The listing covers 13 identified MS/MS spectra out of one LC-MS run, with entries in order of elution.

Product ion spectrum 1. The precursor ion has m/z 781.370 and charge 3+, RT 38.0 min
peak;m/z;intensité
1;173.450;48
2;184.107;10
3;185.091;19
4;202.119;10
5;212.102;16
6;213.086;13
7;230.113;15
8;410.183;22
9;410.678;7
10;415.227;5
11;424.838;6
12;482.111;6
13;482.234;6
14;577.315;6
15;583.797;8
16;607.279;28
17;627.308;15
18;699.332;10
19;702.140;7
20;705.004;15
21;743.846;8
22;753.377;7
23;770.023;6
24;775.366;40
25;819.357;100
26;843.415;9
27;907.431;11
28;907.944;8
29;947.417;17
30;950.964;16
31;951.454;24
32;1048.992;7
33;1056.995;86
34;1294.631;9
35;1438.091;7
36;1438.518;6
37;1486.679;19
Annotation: 607.28: y7, 819.36: y9 +PD, 410.18: y9^2, 947.42: y10 +Q, 1486.68: y15, 743.85: y15^2, 843.42: y17^2 +AK, 950.96: y20^2 +SGA, 1057.00: y22^2 +PD, 705.00: y22^3, 230.11: b2 +QT, 212.10: b2-18, 213.09: b2-17, 202.12: a2, 775.37: precursor-18^3
Candidate: QTPDSGAAKPQSQVQPDGSGSGSR
Assignment confidence: 90%
Mods: none
Chemical formula: C93H152N32O39
Backbone bonds with an ion: 7 of 23
Precursor neutral mass: 2341.088 Da

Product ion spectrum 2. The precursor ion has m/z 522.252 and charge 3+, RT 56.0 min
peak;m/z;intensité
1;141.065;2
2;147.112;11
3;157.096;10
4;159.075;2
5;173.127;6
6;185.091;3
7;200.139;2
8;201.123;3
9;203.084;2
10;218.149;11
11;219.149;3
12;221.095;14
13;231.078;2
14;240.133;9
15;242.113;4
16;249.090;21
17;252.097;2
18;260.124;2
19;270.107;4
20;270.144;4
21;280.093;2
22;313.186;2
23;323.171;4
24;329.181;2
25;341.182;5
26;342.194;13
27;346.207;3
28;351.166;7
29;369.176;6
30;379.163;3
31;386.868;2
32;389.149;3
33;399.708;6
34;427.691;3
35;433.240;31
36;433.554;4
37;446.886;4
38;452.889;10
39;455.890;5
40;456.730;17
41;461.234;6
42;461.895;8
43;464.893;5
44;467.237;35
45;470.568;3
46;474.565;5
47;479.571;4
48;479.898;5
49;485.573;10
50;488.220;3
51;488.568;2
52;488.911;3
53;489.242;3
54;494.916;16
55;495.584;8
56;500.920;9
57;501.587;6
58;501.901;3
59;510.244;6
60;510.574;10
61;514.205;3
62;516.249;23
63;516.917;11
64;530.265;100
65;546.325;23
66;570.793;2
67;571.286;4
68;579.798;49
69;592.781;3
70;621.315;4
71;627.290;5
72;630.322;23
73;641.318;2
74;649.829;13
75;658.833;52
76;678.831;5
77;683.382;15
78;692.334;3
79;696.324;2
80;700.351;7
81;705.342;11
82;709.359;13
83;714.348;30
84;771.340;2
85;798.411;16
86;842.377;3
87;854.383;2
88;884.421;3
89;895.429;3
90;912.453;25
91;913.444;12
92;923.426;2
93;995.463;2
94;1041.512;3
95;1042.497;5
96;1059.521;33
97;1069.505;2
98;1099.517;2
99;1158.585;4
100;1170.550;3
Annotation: 147.11: y1 +K, 218.15: y2 +A, 346.21: y3 +Q, 433.24: y4 +S, 546.33: y5 +I, 683.38: y6 +H, 342.19: y6^2, 798.41: y7 +D, 399.71: y7^2, 912.45: y8 +N, 456.73: y8^2, 1059.52: y9 +F, 530.27: y9^2, 1158.59: y10 +V, 579.80: y10^2, 630.32: y11^2 +T, 658.83: y12^2 +G, 709.36: y13^2 +T, 249.09: b2 +M[Oxidation]T, 200.14: y2-18, 201.12: y2-17, 329.18: y3-17, 895.43: y8-17, 1041.51: y9-18, 1042.50: y9-17, 570.79: y10-18^2, 571.29: y10-17^2, 621.32: y11-18^2, 649.83: y12-18^2, 700.35: y13-18^2, 185.09: b2-64, 231.08: b2-18, 242.11: b3-64, 389.15: b4-18, 488.22: b5-18, 221.10: a2, 500.92: precursor-64^3, 516.25: precursor-18^3, 141.07: TG-18 internal, 159.08: TG internal, 260.12: TGT internal, 514.21: FNDH internal
Candidate: M[Oxidation]TGTVFNDHISQAK
Assignment confidence: 99%
Mods: oxidation on M1
Chemical formula: C66H105N19O23S
Backbone bonds with an ion: 13 of 13
Organism: [Clostridium] asparagiforme
Precursor neutral mass: 1563.734 Da

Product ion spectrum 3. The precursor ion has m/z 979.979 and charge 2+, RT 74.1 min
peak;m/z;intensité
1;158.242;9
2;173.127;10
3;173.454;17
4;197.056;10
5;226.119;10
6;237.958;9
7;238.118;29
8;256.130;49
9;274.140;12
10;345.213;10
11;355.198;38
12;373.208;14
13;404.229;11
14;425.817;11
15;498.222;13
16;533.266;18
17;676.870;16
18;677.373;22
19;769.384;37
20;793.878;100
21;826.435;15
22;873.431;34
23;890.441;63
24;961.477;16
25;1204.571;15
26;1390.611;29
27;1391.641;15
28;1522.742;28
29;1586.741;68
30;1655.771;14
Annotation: 404.23: y3 +QTR, 533.27: y4 +E, 890.44: y7 +PM[Oxidation]I, 961.48: y8 +A, 1204.57: y10 +DQ, 1390.61: y12 +GE, 1586.74: y14 +PV, 793.88: y14^2, 274.14: b3 +ATT, 373.21: b4 +V, 1522.74: y14-64, 256.13: b3-18, 355.20: b4-18, 345.21: a4, 498.22: PVGED internal
Candidate: ATTVPVGEDQAPM[Oxidation]IEQTR
Assignment confidence: 90%
Mods: oxidation on M13
Chemical formula: C81H135N23O31S
Backbone bonds with an ion: 8 of 17
Precursor neutral mass: 1957.943 Da

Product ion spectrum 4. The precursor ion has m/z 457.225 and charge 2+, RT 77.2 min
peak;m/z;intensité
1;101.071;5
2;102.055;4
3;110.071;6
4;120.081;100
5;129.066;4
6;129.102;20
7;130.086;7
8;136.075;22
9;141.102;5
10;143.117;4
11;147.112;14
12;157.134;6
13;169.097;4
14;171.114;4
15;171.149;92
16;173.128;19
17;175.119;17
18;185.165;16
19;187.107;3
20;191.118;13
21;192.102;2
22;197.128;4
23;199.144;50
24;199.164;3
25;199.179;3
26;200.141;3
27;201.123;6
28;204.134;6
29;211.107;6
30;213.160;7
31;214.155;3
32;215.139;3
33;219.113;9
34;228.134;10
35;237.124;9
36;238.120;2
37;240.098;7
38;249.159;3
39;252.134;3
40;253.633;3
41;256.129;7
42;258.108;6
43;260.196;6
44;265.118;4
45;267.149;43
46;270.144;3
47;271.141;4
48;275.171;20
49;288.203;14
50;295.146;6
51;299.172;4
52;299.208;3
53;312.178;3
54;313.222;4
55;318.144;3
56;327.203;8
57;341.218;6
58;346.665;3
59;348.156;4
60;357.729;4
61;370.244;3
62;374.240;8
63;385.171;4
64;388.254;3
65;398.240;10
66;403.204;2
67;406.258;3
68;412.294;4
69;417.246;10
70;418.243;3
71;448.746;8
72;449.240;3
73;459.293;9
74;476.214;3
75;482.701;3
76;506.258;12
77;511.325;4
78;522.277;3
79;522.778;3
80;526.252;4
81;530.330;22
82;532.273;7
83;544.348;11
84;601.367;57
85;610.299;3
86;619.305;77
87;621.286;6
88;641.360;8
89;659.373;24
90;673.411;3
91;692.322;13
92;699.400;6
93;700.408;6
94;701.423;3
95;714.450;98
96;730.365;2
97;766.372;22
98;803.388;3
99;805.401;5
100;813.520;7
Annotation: 175.12: y1 +R, 288.20: y2 +I, 417.25: y3 +E, 532.27: y4 +D, 619.31: y5 +S, 766.37: y6 +F, 295.15: b2 +FF, 267.15: a2, 102.06: imm E, 120.08: imm F
Candidate: FFSDEIR
Assignment confidence: 99%
Mods: none
Chemical formula: C42H60N10O13
Backbone bonds with an ion: 6 of 6
Precursor neutral mass: 912.435 Da

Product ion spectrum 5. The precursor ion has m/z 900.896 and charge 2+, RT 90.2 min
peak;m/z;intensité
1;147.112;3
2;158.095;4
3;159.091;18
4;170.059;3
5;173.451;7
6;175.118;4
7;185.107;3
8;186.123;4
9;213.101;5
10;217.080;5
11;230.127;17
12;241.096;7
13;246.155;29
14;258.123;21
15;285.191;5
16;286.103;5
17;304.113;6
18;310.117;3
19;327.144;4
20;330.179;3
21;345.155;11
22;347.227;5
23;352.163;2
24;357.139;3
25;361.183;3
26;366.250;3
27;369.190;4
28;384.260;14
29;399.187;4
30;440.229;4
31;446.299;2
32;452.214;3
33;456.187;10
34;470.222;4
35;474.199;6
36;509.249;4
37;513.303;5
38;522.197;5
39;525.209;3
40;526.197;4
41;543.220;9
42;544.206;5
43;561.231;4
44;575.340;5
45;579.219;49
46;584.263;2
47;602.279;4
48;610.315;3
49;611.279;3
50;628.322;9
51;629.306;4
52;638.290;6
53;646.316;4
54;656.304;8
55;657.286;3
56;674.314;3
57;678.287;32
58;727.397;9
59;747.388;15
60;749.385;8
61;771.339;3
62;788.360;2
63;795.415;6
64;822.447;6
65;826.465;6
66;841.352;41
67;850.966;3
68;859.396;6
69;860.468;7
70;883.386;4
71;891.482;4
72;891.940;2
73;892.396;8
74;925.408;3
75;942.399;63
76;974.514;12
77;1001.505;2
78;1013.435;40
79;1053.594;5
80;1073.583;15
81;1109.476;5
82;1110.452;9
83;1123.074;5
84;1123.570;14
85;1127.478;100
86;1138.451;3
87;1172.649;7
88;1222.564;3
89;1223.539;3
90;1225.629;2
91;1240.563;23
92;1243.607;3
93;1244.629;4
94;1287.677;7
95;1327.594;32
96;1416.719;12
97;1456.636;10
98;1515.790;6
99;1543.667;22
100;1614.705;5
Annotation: 175.12: y1 +R, 246.16: y2 +A, 361.18: y3 +D, 522.20: y4 +C[+58.0055], 579.22: y5 +G, 678.29: y6 +V, 841.35: y7 +Y, 942.40: y8 +T, 1013.44: y9 +A, 1127.48: y10 +N, 1240.56: y11 +I, 1327.59: y12 +S, 1456.64: y13 +E, 1543.67: y14 +S, 1614.71: y15 +A, 258.12: b2 +WA, 345.16: b3 +S, 474.20: b4 +E, 561.23: b5 +S, 674.31: b6 +I, 788.36: b7 +N, 859.40: b8 +A, 1222.56: b11 +TYV, 1109.48: y10-18, 1110.45: y10-17, 1223.54: y11-17, 327.14: b3-18, 456.19: b4-18, 543.22: b5-18, 656.30: b6-18, 230.13: a2, 646.32: a6, 217.08: SE internal, 286.10: SES-18 internal, 304.11: SES internal, 159.09: imm W
Candidate: WASESINATYVGC[+58.0055]DAR
Assignment confidence: 90%
Organism: Enterocloster citroniae
Precursor neutral mass: 1799.777 Da

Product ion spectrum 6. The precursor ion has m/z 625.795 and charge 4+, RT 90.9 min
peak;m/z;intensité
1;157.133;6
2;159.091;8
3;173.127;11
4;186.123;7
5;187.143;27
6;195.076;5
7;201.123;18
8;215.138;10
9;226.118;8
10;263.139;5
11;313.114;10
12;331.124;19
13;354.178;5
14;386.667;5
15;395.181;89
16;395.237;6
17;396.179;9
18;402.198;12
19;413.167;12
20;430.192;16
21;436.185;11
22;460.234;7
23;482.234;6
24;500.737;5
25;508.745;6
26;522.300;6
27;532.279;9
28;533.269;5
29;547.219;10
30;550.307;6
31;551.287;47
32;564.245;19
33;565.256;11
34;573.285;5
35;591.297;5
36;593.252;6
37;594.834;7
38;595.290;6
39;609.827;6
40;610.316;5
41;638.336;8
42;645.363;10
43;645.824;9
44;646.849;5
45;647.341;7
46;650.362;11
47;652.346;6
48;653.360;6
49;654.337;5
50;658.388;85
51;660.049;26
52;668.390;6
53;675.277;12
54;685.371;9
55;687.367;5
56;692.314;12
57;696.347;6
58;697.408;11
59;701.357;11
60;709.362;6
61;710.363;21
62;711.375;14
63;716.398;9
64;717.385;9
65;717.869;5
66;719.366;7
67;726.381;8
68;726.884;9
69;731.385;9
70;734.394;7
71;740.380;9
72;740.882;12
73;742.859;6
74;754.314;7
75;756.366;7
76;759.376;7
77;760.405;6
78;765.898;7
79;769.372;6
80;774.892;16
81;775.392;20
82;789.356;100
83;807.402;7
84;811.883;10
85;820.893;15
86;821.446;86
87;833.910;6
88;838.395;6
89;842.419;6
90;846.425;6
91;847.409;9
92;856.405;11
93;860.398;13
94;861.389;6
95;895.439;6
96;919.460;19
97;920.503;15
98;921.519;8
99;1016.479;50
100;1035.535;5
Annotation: 436.19: y4, 564.25: y5 +Q, 692.31: y6 +Q, 789.36: y7 +P, 395.18: y7^2, 860.40: y8 +A, 647.34: b13^2, 740.38: b14^2 +W, 820.89: b15^2 +C[+58.0055], 856.41: b16^2 +A, 547.22: y5-17, 675.28: y6-17, 386.67: y7-17^2, 654.34: b6-18, 711.38: b7-18, 532.28: b10-17^2, 609.83: b12-18^2, 610.32: b12-17^2, 638.34: b13-18^2, 731.39: b14-18^2, 811.88: b15-18^2, 847.41: b16-18^2, 201.12: a2, 354.18: PQQ internal, 482.23: PQQGA internal, 159.09: imm W, 740.88: b14^2+i
Candidate: EVKDISGLTHGVGWC[+58.0055]APQQGAC[+58.0055]K
Assignment confidence: 90%
Precursor neutral mass: 2499.151 Da

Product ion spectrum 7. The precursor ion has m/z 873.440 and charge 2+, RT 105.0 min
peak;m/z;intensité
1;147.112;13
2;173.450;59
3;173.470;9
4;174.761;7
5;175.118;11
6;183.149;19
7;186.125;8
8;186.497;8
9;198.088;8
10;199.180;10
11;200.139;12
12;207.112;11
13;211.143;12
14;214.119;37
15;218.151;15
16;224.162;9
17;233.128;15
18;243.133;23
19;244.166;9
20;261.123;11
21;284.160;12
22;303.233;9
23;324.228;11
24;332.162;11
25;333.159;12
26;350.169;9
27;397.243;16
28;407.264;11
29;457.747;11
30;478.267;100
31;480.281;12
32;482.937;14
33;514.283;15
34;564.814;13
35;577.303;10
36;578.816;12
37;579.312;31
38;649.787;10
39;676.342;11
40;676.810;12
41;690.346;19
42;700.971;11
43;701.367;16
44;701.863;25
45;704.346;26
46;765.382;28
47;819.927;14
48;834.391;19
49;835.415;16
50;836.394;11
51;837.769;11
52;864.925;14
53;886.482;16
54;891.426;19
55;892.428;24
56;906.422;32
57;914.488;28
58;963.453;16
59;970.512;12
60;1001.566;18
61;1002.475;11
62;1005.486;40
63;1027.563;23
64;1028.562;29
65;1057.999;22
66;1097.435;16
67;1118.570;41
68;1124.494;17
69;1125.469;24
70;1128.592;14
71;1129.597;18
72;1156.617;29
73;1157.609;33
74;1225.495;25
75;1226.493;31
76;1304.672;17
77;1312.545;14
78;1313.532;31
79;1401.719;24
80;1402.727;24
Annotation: 175.12: y1 +R, 690.35: y6, 906.42: y8 +TD, 1005.49: y9 +V, 1118.57: y10 +I, 1304.67: y12 +SV, 1401.72: y13 +P, 701.37: y13^2, 214.12: b2 +VN, 186.13: a2, 864.93: precursor-17^2, 701.86: y13^2+i, 1402.73: y13+i
Candidate: VNMPSVIVTDAEVESR
Assignment confidence: 99%
Mods: none
Chemical formula: C73H124N20O27S
Backbone bonds with an ion: 8 of 15
Organism: Enterocloster citroniae
Precursor neutral mass: 1744.865 Da

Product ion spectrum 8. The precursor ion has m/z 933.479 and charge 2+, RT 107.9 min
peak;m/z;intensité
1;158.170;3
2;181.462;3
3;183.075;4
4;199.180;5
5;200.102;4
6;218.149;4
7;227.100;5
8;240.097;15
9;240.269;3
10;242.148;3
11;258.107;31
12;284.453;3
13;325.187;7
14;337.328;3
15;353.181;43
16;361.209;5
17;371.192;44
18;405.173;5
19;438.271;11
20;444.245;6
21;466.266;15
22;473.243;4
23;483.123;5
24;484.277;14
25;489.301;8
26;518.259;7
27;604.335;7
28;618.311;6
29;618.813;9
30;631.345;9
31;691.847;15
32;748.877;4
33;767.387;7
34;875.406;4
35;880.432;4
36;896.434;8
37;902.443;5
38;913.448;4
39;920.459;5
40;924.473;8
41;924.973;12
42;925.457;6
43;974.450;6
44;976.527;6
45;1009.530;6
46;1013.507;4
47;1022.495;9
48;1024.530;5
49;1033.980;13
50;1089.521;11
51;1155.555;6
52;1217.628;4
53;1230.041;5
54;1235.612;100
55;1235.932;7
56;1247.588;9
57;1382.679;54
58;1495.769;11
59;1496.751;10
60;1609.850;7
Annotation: 361.21: y3 +VDK, 489.30: y4 +K, 604.34: y5 +D, 767.39: y6 +Y, 896.43: y7 +E, 1009.53: y8 +I, 1235.61: y10 +PE, 618.31: y10^2, 1382.68: y11 +F, 691.85: y11^2, 1495.77: y12 +I, 258.11: b2 +EQ, 371.19: b3 +L, 484.28: b4 +I, 631.35: b5 +F, 240.10: b2-18, 353.18: b3-18, 466.27: b4-18, 924.47: precursor-18^2, 924.97: precursor-17^2, 242.15: QL internal, 618.81: y10^2+i
Candidate: EQLIFPEIEYDKVDK
Assignment confidence: 99%
Mods: none
Chemical formula: C86H132N18O28
Backbone bonds with an ion: 10 of 14
Precursor neutral mass: 1864.943 Da

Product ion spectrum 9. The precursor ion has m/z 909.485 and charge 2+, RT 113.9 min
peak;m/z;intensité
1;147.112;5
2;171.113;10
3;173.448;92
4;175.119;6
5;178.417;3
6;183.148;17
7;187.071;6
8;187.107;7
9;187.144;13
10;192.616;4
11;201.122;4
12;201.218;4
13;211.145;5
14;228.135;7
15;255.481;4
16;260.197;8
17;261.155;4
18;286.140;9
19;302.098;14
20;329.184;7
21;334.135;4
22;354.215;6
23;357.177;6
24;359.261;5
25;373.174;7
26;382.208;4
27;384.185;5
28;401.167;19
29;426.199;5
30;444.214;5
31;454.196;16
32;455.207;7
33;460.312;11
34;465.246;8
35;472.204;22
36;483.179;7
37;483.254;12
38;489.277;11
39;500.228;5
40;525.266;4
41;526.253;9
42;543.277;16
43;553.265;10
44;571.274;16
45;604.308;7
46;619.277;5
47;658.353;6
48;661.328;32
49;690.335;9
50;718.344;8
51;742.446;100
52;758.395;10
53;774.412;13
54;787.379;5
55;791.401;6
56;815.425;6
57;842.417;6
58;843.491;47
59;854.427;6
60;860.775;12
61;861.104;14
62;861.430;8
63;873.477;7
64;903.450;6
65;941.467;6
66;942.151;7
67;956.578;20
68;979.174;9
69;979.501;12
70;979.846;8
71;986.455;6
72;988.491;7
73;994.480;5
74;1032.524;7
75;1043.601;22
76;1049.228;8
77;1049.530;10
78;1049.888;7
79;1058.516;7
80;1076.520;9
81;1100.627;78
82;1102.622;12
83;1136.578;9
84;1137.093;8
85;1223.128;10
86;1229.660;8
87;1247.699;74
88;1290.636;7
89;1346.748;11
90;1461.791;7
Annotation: 147.11: y1 +K, 260.20: y2 +I, 359.26: y3 +V, 460.31: y4 +T, 742.45: y7 +PGQ, 843.49: y8 +T, 956.58: y9 +L, 1043.60: y10 +S, 1100.63: y11 +G, 1247.70: y12 +F, 1461.79: y14 +DV, 171.11: b2 +AV, 228.14: b3 +G, 357.18: b4 +E, 472.20: b5 +D, 571.27: b6 +V, 718.34: b7 +F, 1076.52: b11, 815.43: y16-18^2, 454.20: b5-18, 553.27: b6-18, 1058.52: b11-18, 329.18: a4, 543.28: a6, 187.07: GE internal, 201.12: SL internal, 286.14: VGE internal, 302.10: GED internal, 384.19: TPGQ internal, 401.17: VGED internal, 483.25: PGQTV internal
Candidate: AVGEDVFGSLTPGQTVIK
Assignment confidence: 99%
Mods: none
Chemical formula: C81H132N20O27
Backbone bonds with an ion: 14 of 17
Organism: Enterocloster citroniae
Precursor neutral mass: 1816.955 Da

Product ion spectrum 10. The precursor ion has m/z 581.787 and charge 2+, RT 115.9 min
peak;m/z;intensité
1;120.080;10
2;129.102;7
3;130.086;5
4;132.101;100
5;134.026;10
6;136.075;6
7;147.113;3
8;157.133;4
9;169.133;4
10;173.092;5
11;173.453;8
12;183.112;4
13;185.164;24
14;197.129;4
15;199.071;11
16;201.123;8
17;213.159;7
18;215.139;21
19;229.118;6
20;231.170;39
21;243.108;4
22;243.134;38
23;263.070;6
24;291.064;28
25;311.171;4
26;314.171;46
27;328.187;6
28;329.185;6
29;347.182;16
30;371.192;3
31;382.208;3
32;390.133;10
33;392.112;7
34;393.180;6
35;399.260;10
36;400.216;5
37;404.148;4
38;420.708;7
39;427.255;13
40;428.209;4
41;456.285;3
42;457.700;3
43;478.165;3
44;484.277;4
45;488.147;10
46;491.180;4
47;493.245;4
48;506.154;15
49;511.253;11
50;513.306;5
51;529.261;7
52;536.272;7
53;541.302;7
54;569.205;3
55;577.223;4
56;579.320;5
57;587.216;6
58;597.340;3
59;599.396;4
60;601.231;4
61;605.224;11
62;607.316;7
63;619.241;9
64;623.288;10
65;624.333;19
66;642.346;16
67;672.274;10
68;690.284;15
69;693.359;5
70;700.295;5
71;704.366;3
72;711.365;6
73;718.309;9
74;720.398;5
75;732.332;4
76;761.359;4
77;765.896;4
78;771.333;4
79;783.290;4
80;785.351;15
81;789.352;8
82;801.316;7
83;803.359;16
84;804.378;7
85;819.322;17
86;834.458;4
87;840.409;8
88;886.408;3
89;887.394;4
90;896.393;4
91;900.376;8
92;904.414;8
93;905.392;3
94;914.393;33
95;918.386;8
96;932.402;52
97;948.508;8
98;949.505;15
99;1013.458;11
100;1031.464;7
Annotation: 132.10: y1 +I, 231.17: y2 +V, 243.13: b2 +IE, 314.17: b3 +A, 427.26: b4 +L, 484.28: b5 +G, 541.30: b6 +G, 642.35: b7 +T, 803.36: b8 +C[+58.0055], 932.40: b9 +E, 1031.46: b10 +V, 213.16: y2-18, 718.31: y7-18, 624.33: b7-18, 785.35: b8-18, 914.39: b9-18, 1013.46: b10-18, 215.14: a2, 399.26: a4, 456.29: a5, 513.31: a6, 201.12: EV-28 internal, 229.12: EV internal, 263.07: TC[+58.0055] internal, 291.06: C[+58.0055]E internal, 371.19: EALG internal, 390.13: C[+58.0055]EV internal, 392.11: TC[+58.0055]E internal, 491.18: TC[+58.0055]EV internal
Candidate: IEALGGTC[+58.0055]EVI
Assignment confidence: 90%
Precursor neutral mass: 1161.559 Da

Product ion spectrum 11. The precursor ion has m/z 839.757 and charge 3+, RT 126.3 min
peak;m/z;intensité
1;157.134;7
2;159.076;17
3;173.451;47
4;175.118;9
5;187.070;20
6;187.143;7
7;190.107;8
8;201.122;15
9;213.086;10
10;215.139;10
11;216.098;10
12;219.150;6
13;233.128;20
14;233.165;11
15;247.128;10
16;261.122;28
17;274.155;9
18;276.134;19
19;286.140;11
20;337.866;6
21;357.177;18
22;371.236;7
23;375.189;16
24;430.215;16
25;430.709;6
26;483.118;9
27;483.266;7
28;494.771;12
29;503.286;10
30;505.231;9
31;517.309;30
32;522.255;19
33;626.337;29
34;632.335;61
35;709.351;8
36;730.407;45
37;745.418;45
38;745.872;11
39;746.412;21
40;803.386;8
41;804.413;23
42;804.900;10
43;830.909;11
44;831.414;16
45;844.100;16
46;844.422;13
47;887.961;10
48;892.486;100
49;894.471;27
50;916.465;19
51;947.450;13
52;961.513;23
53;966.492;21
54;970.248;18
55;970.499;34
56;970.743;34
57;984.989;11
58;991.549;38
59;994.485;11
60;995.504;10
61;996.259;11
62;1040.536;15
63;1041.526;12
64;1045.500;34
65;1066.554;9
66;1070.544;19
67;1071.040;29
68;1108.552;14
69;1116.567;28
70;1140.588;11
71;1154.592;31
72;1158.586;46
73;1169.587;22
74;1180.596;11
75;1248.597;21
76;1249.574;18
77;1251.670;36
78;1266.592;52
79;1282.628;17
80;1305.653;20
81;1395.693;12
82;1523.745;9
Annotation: 175.12: y1 +R, 517.31: y5, 632.34: y6 +D, 745.42: y7 +I, 892.49: y8 +F, 991.55: y9 +V, 1251.67: y11 +PY, 626.34: y11^2, 1116.57: y20^2, 187.07: b2 +DA, 286.14: b3 +V, 994.49: b9, 1266.59: b12 +NGT, 1248.60: b12-18, 1249.57: b12-17, 159.08: a2, 966.49: a9
Candidate: DAVDTEIIHNGTPYVFIDTAGLR
Assignment confidence: 99%
Mods: none
Chemical formula: C112H173N29O37
Backbone bonds with an ion: 10 of 22
Organism: Enterocloster citroniae
Precursor neutral mass: 2516.249 Da

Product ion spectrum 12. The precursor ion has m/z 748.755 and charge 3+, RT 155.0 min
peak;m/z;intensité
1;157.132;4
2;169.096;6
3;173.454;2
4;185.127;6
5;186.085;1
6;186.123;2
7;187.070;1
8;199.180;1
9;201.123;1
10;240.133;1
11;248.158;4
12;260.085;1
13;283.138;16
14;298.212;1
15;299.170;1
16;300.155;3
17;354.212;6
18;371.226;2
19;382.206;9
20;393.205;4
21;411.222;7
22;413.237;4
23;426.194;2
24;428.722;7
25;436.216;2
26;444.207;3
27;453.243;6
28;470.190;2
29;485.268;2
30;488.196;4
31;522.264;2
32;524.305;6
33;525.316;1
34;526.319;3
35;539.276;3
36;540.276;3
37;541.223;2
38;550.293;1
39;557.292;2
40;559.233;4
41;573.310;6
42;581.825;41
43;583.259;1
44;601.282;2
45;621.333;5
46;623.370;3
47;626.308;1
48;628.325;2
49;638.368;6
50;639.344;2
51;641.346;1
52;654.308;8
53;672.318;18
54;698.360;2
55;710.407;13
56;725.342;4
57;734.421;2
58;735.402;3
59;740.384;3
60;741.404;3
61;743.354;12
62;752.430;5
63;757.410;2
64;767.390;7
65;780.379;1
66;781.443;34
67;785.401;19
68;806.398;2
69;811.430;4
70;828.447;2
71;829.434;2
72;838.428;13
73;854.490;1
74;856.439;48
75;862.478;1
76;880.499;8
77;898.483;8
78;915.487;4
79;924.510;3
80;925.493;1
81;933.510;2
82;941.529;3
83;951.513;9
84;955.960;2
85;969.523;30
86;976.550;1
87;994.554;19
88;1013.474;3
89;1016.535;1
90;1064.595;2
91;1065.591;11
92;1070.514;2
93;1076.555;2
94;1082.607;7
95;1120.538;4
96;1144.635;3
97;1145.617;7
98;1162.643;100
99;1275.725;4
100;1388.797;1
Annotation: 248.16: y2 +TK, 411.22: y3 +Y, 524.31: y4 +L, 623.37: y5 +V, 710.41: y6 +S, 781.44: y7 +A, 994.55: y9 +NV, 1065.59: y10 +A, 1162.64: y11 +P, 581.83: y11^2, 1275.73: y12 +I, 638.37: y12^2, 185.13: b2 +IA, 444.21: b5 +SGD, 557.29: b6 +L, 672.32: b7 +D, 785.40: b8 +I, 856.44: b9 +A, 969.52: b10 +L, 1082.61: b11 +I, 976.55: y9-18, 1144.64: y11-18, 1145.62: y11-17, 573.31: y11-17^2, 426.19: b5-18, 539.28: b6-18, 654.31: b7-18, 767.39: b8-18, 838.43: b9-18, 951.51: b10-18, 1064.60: b11-18, 157.13: a2, 757.41: a8, 828.45: a9, 941.53: a10, 169.10: PA internal, 186.09: AN internal, 260.09: SGD internal, 283.14: PAN internal, 298.21: IAL internal, 300.16: DIA internal, 371.23: ASVL internal, 382.21: PANV internal, 413.24: LDIA internal, 453.24: PANVA internal, 540.28: PANVAS internal
Candidate: IASGDLDIALIPANVASVLYTK
Assignment confidence: 99%
Mods: none
Chemical formula: C102H170N24O32
Backbone bonds with an ion: 16 of 21
Organism: [Clostridium] asparagiforme
Precursor neutral mass: 2243.243 Da

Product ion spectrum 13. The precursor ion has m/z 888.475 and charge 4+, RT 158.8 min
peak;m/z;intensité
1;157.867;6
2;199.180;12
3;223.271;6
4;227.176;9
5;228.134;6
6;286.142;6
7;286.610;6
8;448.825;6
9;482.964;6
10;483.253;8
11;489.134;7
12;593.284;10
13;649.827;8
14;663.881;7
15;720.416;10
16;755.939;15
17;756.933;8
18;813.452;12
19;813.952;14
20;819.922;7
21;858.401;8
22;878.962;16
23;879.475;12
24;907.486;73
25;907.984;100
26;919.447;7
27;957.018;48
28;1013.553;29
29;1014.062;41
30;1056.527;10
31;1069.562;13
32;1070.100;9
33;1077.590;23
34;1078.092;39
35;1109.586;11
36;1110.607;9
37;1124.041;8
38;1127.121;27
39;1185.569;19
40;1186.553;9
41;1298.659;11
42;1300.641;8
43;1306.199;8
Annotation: 663.88: y12^2, 720.42: y13^2 +L, 755.94: y14^2 +A, 813.45: y15^2 +D, 878.96: y16^2 +M, 907.49: y17^2 +G, 957.02: y18^2 +V, 1013.55: y19^2 +L, 1077.59: y20^2 +Q, 1127.12: y21^2 +V, 227.18: b2 +LL, 1056.53: b9, 1185.57: b10 +E, 1298.66: b11 +I, 199.18: a2, 228.13: LN internal, 813.95: y15^2+i, 907.98: y17^2+i, 1014.06: y19^2+i, 1078.09: y20^2+i
Candidate: LLQEESELNEIVQLVGMDALSAPDRLKLEAAR
Assignment confidence: 90%
Mods: none
Chemical formula: C153H260N42O52S
Backbone bonds with an ion: 13 of 31
Precursor neutral mass: 3549.871 Da

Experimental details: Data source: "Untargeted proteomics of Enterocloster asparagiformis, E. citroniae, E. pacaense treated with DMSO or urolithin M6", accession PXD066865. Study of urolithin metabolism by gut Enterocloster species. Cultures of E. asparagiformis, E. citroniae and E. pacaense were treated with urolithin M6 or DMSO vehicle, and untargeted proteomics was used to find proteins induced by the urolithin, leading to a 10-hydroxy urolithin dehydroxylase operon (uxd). Conditions of this sample: material: cell lysate; treatment: vehicle (DMSO); time: 4 h. Proteolysis was carried out with trypsin. Mass spectrometer: Orbitrap Fusion.